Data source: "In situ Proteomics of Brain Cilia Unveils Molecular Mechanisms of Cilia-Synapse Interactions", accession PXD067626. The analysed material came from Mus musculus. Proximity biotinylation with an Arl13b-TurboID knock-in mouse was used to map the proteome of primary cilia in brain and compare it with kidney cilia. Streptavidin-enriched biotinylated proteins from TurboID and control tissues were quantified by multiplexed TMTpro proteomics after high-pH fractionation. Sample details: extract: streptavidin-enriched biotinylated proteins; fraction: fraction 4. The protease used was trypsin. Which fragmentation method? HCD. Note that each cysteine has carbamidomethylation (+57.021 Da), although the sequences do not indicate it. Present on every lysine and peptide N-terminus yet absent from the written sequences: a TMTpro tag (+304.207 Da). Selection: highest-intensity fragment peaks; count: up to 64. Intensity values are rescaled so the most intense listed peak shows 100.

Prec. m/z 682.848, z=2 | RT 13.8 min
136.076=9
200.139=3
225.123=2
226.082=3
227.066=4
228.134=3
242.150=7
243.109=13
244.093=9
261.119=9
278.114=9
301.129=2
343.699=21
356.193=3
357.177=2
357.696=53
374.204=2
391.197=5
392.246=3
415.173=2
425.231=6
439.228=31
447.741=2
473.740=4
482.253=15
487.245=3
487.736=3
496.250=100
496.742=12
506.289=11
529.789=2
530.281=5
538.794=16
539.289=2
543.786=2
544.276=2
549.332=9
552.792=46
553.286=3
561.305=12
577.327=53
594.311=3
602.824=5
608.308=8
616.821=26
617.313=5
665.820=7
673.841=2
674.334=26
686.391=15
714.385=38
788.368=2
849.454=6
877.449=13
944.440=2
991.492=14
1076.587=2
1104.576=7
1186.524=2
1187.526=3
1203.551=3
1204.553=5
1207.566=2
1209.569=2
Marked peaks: y2 +QN 261.119, y3 +L 374.204, y6 +HYN 788.368, b1 +S 392.246, b2 +N 506.289, b3 +A 577.327, b4 +H 714.385, b4(2+) 357.696, b5 +Y 877.449, b5(2+) 439.228, b6 +N 991.492, b6(2+) 496.250, b7 +L 1104.576, b7(2+) 552.792, b8(2+) +Q 616.821, y2-H2O 243.109, y2-NH3 244.093, y3-H2O 356.193, y3-NH3 357.177, b6-H2O(2+) 487.245, b6-NH3(2+) 487.736, b7-H2O(2+) 543.786, b7-NH3(2+) 544.276, b8-NH3(2+) 608.308, a3 549.332, a4 686.391, a5 849.454, a7 1076.587, parent-H2O(2+) 673.841, parent-NH3(2+) 674.334, int NL-CO 200.139, int NL 228.134, int LQ 242.150, int YN 278.114, int HY 301.129, int YNL 391.197, int HYN 415.173, imm Y 136.076
Matches: {"SNAHYNLQN": "99%"}
Elemental formula: C52[13C]7H90N16[15N]2O19
Calculated monoisotopic mass: 1363.6805 Da
Intensity explained: 79%
Taxon: Mus musculus
Cleavage: one end was not made by the enzyme
Order taken from the database: none